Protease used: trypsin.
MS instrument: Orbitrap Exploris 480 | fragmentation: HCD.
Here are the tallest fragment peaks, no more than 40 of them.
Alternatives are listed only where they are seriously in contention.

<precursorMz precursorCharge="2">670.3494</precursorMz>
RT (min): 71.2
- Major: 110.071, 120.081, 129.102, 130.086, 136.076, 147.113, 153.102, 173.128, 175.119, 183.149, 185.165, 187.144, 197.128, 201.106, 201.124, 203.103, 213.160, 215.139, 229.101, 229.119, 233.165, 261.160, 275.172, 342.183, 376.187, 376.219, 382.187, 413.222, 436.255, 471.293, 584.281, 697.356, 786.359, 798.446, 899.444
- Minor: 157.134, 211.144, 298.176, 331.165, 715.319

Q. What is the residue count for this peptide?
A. Residue count: 12.

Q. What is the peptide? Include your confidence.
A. IVPMIAMPFHPS (confidence 99%)

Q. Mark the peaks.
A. imm(H) = 110.071, imm(F) = 120.081, a2 = 185.165, y2 = 203.103, b2 = 213.160, int(PMI) = 342.183, int(PFH) = 382.187, int(PMIA) = 413.222, y5 = 584.281, y6 = 715.319, y7 = 786.359, y8 = 899.444

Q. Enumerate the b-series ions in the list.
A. b2.

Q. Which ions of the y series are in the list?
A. y2, y5, y6, y7 and y8.

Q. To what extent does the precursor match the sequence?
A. The computed m/z is 670.3487; the error is therefore +1.1 ppm.